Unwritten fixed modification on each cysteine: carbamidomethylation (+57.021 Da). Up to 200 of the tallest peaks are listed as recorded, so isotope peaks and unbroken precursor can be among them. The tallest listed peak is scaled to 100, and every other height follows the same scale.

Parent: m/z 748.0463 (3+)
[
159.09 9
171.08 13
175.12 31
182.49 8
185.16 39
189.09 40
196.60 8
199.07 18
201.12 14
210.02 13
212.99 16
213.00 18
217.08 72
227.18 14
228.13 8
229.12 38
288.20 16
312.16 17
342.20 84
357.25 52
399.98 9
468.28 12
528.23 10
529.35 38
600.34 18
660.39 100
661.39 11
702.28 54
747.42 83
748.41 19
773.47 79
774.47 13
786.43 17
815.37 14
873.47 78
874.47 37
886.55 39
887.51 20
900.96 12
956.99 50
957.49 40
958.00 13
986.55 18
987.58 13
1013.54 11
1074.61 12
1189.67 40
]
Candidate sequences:
1. DTLSEESYKDSTLIMQLLR (0.99)
Modifications: none
Monoisotopic mass: 2241.1199 Da
What each peak is: 175.12 [y(1)] | 189.09 [a(2)] | 199.07 [b(2)-H2O] | 201.12 [internal LS] | 217.08 [b(2)] | 227.18 [internal LI] | 288.20 [y(2)] | 312.16 [b(3)-H2O] | 528.23 [b(5)-H2O] | 529.35 [y(4)] | 660.39 [y(5)] | 661.39 [y(5) isotope] | 773.47 [y(6)] | 774.47 [y(6) isotope] | 886.55 [y(7)] | 956.99 [y(16)++] | 957.49 [y(16)++ isotope] | 1013.54 [y(17)++] | 1074.61 [y(9)] | 1189.67 [y(10)]

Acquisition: Biological source: Homo sapiens. Recorded for this sample: material: lung tissue; clinical group: lung adenocarcinoma tumor; method: nanoLC-MS/MS, Q Exactive Plus, data-dependent, label-free. Precursor fragmentation: HCD.